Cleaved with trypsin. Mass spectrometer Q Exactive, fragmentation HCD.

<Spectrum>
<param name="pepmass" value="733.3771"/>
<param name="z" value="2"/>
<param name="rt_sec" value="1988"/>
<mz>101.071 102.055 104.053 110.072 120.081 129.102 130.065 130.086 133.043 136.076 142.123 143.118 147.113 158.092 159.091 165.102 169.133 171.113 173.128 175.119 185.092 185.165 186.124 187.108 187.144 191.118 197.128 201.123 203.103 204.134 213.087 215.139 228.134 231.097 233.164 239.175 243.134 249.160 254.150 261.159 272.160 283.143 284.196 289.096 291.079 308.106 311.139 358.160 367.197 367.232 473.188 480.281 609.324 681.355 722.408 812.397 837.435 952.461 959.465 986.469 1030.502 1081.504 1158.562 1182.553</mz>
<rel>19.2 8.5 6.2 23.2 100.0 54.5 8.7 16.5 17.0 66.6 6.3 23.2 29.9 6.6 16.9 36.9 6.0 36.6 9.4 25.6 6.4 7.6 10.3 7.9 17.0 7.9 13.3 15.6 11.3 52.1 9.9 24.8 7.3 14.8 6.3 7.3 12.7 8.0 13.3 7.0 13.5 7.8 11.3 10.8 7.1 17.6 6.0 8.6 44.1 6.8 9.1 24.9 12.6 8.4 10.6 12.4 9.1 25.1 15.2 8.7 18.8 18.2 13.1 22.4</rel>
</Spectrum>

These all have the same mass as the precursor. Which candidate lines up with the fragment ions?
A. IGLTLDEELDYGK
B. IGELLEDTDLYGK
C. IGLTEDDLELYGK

Best fit: C
Ion types: b and y; matched: 7 for A, 6 for B and 13 for C.

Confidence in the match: 99%
Assignments:
imm E: 102.055
y1-H2O: 129.102
y1-NH3: 130.086
imm Y: 136.076
a2: 143.118
y1: 147.113
b2: 171.113
y2-H2O: 186.124
y2-NH3: 187.108
y2: 204.134
int GLT-H2O: 254.150
int GLT: 272.160
b3: 284.196
int DLE: 358.160
y3: 367.197
b4-H2O: 367.232
int EDDL: 473.188
y4: 480.281
y5: 609.324
y6: 722.408
y7: 837.435
y8: 952.461
b9: 986.469
y9: 1081.504
y10: 1182.553
Likely also present: FC[Carbamidomethyl]QAFMTELYR [z=2] - y1 175.119, b2 308.106, y5 681.355, y6 812.397, y7 959.465, y8 1030.502, y9 1158.562